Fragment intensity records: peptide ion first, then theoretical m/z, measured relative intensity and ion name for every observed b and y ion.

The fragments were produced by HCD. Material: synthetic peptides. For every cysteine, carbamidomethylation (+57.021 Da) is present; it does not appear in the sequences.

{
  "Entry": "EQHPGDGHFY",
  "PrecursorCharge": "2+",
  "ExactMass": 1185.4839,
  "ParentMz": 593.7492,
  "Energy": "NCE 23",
  "MZ": [182.081, 258.108, 329.150, 395.167, 429.678, 465.199, 466.208, 503.212, 523.230, 529.228, 664.269, 695.278, 721.290, 792.331, 858.349, 929.390],
  "intensity": [0.06, 0.14, 0.28, 0.63, 0.26, 0.55, 0.02, 0.70, 0.11, 0.10, 0.10, 0.06, 0.01, 1.00, 0.25, 0.21],
  "label": ["y1+", "b2+", "y2+", "b3+", "b8++", "y8++", "y3+", "b9++", "y4+", "y9++", "b6+", "y6+", "b7+", "y7+", "b8+", "y8+"]
}

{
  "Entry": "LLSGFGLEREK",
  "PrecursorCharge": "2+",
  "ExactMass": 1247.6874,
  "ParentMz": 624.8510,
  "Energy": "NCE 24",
  "MZ": [147.113, 227.175, 314.207, 371.229, 432.257, 468.251, 511.767, 518.297, 551.798, 561.299, 568.309, 674.383, 731.405, 817.445, 878.473, 935.495, 1022.527, 1102.589, 1135.611],
  "intensity": [0.12, 0.33, 0.08, 0.02, 0.08, 0.10, 1.00, 0.05, 0.05, 0.07, 0.28, 0.06, 0.35, 0.02, 0.11, 0.20, 0.90, 0.08, 0.02],
  "label": ["y1+", "b2+", "b3+", "b4+", "y3+", "y8++", "y9++", "b5+", "b10++", "y4+", "y10++", "y5+", "y6+", "b8+", "y7+", "y8+", "y9+", "b10+", "y10+"]
}

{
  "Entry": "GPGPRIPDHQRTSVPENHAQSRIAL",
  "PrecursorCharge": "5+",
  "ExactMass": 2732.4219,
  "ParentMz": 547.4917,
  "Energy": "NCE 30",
  "MZ": [132.102, 155.081, 203.139, 212.103, 289.674, 395.714, 412.555, 438.234, 448.259, 464.243, 465.257, 467.244, 500.267, 505.281, 559.356, 569.802, 575.632, 578.341, 602.990, 618.328, 648.677, 659.333, 687.019, 687.415, 700.363, 719.370, 749.897, 758.452, 790.421, 862.945, 919.966],
  "intensity": [0.15, 0.37, 0.04, 0.11, 0.11, 0.07, 0.26, 0.04, 0.26, 0.07, 0.11, 0.26, 0.22, 0.41, 0.33, 0.07, 0.11, 0.15, 0.26, 1.00, 0.78, 0.11, 0.19, 0.78, 0.26, 0.30, 0.41, 0.63, 0.26, 0.15, 0.11],
  "label": ["y1+", "b2+", "y2+", "b3+", "b6++", "b8++", "y11+++", "b12+++", "y8++", "b9++", "b5+", "b13+++", "b14+++", "y9++", "y5+", "y10++", "b16+++", "b6+", "y16+++", "y11++", "y17+++", "b18+++", "y18+++", "y6+", "b13++", "y19+++", "b14++", "y7+", "b8+", "b16++", "b17++"]
}

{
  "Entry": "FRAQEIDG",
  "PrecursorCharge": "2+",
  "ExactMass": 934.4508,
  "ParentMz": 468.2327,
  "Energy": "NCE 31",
  "MZ": [191.066, 252.140, 304.177, 316.661, 375.214, 503.272, 632.315, 745.399, 860.426],
  "intensity": [0.24, 0.04, 0.05, 0.05, 0.02, 0.20, 1.00, 0.17, 0.03],
  "label": ["y2+", "b4++", "b2+", "b5++", "b3+", "b4+", "b5+", "b6+", "b7+"]
}

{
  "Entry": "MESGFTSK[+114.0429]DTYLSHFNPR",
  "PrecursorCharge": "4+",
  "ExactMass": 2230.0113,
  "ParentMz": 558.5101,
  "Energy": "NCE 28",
  "MZ": [175.119, 261.090, 272.172, 335.675, 379.191, 386.215, 435.733, 497.916, 517.264, 526.927, 533.283, 560.609, 567.788, 609.632, 625.302, 628.639, 657.650, 670.342, 700.664, 746.371, 757.374, 789.887, 840.410, 870.458],
  "intensity": [0.06, 0.49, 0.10, 0.06, 0.10, 0.14, 0.13, 0.16, 0.19, 0.17, 0.32, 0.25, 0.30, 0.23, 0.62, 0.13, 1.00, 0.17, 0.31, 0.37, 0.32, 0.56, 0.64, 0.12],
  "label": ["y1+", "b2+", "y2+", "y5++", "y6++", "y3+", "y7++", "y11+++", "y8++", "y12+++", "y4+", "y13+++", "y9++", "y14+++", "y10++", "y15+++", "y16+++", "y5+", "y17+++", "y11++", "y6+", "y12++", "y13++", "y7+"]
}